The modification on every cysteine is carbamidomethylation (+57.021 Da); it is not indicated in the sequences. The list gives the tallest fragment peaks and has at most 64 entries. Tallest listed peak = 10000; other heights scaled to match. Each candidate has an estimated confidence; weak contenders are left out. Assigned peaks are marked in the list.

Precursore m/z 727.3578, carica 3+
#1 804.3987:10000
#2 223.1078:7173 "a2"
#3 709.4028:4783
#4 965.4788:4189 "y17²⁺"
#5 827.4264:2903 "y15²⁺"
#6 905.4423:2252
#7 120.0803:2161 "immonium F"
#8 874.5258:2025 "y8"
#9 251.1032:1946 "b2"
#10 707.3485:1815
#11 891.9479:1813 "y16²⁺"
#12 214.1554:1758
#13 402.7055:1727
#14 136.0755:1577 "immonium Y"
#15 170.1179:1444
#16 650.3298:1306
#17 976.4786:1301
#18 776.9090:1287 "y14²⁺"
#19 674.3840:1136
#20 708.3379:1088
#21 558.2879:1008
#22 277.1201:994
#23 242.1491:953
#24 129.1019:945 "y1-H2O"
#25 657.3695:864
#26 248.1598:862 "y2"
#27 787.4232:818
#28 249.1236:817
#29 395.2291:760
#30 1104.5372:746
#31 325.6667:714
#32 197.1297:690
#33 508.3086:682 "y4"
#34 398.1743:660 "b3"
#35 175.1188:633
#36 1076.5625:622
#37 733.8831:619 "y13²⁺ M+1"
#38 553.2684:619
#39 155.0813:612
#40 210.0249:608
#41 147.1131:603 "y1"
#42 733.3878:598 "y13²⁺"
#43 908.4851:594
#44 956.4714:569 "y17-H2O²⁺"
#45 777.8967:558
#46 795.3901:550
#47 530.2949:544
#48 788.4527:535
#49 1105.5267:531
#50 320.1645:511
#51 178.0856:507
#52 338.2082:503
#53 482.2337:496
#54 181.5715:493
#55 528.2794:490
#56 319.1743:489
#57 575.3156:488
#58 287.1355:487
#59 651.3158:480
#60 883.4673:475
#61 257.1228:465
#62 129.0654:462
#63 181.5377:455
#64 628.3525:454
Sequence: SYFETSSECSKPGVIFLTK, 0.99
Mods: only the fixed ones
Molecular formula: C98H150N22O32S
Precursor mass error: +0.4 ppm
Backbone bonds with an ion: 9 of 18
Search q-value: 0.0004
From protein: C-C motif chemokine 15 (CCL15, Q16663)
Position in protein: 69-87
Protein's organism: Homo sapiens
Observed mass: 2179.052 Da

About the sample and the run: The origin of the sample is Homo sapiens. Protein cleavage by trypsin. Acquired on Orbitrap Eclipse with HCD.